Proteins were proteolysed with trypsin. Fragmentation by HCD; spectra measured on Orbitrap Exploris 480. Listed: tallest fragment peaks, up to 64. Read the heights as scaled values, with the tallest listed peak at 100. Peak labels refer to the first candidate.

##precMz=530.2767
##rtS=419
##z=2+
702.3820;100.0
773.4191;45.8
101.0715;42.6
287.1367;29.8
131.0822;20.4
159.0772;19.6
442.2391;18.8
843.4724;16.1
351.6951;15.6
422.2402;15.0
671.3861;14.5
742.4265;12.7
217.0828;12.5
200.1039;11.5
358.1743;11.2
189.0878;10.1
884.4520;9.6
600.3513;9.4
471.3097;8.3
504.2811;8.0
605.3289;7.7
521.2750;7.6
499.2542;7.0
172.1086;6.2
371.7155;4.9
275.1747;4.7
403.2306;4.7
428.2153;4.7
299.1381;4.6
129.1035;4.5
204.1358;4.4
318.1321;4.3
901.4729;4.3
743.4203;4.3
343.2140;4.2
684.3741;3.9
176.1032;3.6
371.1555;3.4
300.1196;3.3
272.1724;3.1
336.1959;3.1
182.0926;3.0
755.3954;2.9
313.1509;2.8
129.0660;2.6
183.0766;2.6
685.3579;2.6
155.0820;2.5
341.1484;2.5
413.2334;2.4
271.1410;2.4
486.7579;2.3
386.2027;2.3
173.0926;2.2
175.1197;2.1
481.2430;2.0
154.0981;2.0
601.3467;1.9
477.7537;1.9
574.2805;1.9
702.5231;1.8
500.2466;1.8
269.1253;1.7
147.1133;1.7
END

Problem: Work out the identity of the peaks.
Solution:
y1 +K: 147.1133
y2 +G: 204.1358
y3 +A: 275.1747
y4 +Q: 403.2306
y5 +T: 504.2811
y6 +T: 605.3289
y7 +P: 702.3820
y7²⁺: 351.6951
y8 +A: 773.4191
y9 +Q: 901.4729
y10²⁺ +A: 486.7579
b2 +SA: 159.0772
b3 +Q: 287.1367
b4 +A: 358.1743
y1-H2O: 129.1035
y4-NH3: 386.2027
y7-H2O: 684.3741
y7-NH3: 685.3579
y9-NH3: 884.4520
y9-H2O²⁺: 442.2391
y10-H2O²⁺: 477.7537
b3-H2O: 269.1253
b4-NH3: 341.1484
a2: 131.0822
precursor-H2O²⁺: 521.2750
AG internal: 129.0660
AQ-CO internal: 172.1086
AQ internal: 200.1039
AQA internal: 271.1410
PTTQ internal: 428.2153
PTTQA internal: 499.2542
immonium Q: 101.0715

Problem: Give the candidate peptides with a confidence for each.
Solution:
  SAQAPTTQAGK (99%)

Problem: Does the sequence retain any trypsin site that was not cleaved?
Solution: Zero missed sites.

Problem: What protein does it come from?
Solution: YkuD domain-containing protein (C3Y92_09705, A0A4P6HJU0, Solidesulfovibrio carbinolicus), residues 35 to 45.

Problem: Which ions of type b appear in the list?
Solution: b2, b3 and b4.

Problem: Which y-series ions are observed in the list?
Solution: y1, y2, y3, y4, y5, y6, y7, y8, y9 and y10.